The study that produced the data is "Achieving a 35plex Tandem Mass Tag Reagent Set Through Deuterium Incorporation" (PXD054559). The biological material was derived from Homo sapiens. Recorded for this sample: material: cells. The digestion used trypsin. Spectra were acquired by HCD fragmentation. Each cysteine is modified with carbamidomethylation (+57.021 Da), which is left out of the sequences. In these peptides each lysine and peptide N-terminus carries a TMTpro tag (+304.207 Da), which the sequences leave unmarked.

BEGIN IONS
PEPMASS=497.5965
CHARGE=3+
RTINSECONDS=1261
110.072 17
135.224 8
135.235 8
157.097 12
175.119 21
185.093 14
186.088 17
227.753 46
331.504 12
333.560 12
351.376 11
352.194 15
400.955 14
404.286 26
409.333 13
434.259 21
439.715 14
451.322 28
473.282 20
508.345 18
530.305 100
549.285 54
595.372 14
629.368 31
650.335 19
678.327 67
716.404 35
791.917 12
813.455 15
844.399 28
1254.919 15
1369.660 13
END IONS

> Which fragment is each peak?
157.097,VG internal
175.119,y1
185.093,PS internal
186.088,GQ internal
434.259,b1
473.282,y4
530.305,y5
549.285,b2
629.368,y6
650.335,a3
678.327,b3
716.404,y7
813.455,y8
844.399,b5-H2O

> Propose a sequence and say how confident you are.
- EDEPSVGQVAR 99%

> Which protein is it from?
(E3-independent) E2 ubiquitin-conjugating enzyme (UBE2O, Q9C0C9), residues 673 to 683.